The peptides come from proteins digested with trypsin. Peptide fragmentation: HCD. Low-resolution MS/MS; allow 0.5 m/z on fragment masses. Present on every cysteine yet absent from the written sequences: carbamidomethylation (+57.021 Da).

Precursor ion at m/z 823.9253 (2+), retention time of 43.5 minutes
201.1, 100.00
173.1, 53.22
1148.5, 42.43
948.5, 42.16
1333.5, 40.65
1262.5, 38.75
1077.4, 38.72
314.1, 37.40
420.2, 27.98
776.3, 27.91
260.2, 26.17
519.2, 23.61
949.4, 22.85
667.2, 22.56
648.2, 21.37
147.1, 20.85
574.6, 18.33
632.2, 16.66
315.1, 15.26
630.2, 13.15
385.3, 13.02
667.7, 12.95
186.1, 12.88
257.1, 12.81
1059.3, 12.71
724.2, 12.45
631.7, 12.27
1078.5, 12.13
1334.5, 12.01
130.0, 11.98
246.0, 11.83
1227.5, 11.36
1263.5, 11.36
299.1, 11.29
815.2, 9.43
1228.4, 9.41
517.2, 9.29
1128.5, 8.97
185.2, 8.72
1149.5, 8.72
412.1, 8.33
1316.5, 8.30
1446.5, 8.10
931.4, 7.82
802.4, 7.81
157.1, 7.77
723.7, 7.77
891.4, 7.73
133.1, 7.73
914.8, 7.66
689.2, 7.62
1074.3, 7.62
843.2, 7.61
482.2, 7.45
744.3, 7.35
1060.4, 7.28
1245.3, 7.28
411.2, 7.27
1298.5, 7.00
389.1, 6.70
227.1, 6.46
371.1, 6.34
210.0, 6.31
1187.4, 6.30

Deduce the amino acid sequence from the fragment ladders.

Precursor at m/z 823.9253 and 2+, hence neutral mass 1645.836 Da.

In the y series, reading runs from the C-terminus and begins at water plus a proton (19.018):
y1 147.1: +128.1 = K/Q
y2 260.2: +113.1 = L/I
y3 420.2: +160.0 = C(+57.02)
y4 519.2: +99.0 = V
y5 648.2: +129.0 = E
y6 776.3: +128.1 = K/Q
y7 891.4: +115.1 = D
y8 948.5: +57.1 = G
y9 1077.4: +128.9 = E
y10 1148.5: +71.1 = A
y11 1262.5: +114.0 = N
y12 1333.5: +71.0 = A
What remains between the final y ion and the whole peptide (MH+)? 313.3 = a gap, not read here

b ladder, read from the N-terminal end, beginning with a proton (1.007):
b2 201.1: +200.1 = maybe A + E, or L/I + S, or T + V; order not shown
b3 314.1: +113.0 = L/I
b4 385.3: +71.2 = A
b(n) 1128.5: +743.2 = a gap, not read here
b(n) 1227.5: +99.0 = V
Difference between MH+ less water and the last b ion: 401.3 = a gap, not read here

So far the sequence reads [200.1 Da]LANAEGD(K/Q)EVCL(K/Q), with masses in place of the unread parts. L is written for L/I.

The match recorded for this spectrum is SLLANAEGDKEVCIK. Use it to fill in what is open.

SL weighs 200.116, for the gap of 200.1.
Total: 1645.835 Da calculated, 1645.836 Da from the precursor.

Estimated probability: 99%
Peak annotations: 130.0 y(1)-NH3+ | 147.1 y(1)+ | 173.1 a(2)+ | 201.1 b(2)+ | 260.2 y(2)+ | 314.1 b(3)+ | 385.3 b(4)+ | 420.2 y(3)+ | 482.2 b(5)-NH3+ | 519.2 y(4)+ | 630.2 y(5)-H2O+ | 631.7 y(11)++ | 648.2 y(5)+ | 667.2 y(12)++ | 776.3 y(6)+ | 891.4 y(7)+ | 931.4 y(8)-NH3+ | 948.5 y(8)+ | 949.4 y(8)+ M+1 | 1077.4 y(9)+ | 1078.5 y(9)+ M+1 | 1128.5 b(11)+ | 1148.5 y(10)+ | 1149.5 y(10)+ M+1 | 1227.5 b(12)+ | 1228.4 b(12)+ M+1 | 1262.5 y(11)+ | 1263.5 y(11)+ M+1 | 1316.5 y(12)-NH3+ | 1333.5 y(12)+ | 1334.5 y(12)+ M+1